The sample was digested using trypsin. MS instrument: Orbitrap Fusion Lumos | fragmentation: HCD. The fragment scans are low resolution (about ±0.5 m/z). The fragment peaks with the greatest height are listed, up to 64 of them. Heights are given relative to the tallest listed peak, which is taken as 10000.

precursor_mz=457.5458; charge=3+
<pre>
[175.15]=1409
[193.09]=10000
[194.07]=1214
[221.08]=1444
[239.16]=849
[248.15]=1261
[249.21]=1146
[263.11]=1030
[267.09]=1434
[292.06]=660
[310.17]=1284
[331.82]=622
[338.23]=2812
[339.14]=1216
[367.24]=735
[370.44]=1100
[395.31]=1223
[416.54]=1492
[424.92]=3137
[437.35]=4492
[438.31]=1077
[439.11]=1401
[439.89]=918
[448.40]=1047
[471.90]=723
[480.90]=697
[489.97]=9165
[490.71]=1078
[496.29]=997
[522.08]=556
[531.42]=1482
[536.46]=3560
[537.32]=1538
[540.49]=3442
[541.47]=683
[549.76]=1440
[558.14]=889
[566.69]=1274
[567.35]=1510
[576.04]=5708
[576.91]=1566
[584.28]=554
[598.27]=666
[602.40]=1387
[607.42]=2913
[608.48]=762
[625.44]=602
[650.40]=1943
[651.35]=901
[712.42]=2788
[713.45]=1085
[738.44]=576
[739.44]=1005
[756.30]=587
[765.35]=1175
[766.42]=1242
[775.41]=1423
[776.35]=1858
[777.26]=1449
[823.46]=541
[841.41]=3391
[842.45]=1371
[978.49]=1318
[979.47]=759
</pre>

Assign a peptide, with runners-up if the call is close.
GYATHESETFTK, 99%

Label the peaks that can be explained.
193.09 a2, 221.08 b2, 248.15 y2, 292.06 b3, 395.31 y3, 480.90 y8-H2O²⁺, 489.97 y8²⁺, 496.29 y4, 540.49 y9²⁺, 576.04 y10²⁺, 625.44 y5, 712.42 y6, 713.45 y6 13C, 823.46 y7-H2O, 841.41 y7, 842.45 y7 13C, 978.49 y8, 979.47 y8 13C

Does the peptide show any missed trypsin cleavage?
Zero missed sites.

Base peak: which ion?
The ion a2 gives the peak at m/z 193.09; it corresponds to the first 2 residues (GY), charge 1+, minus CO.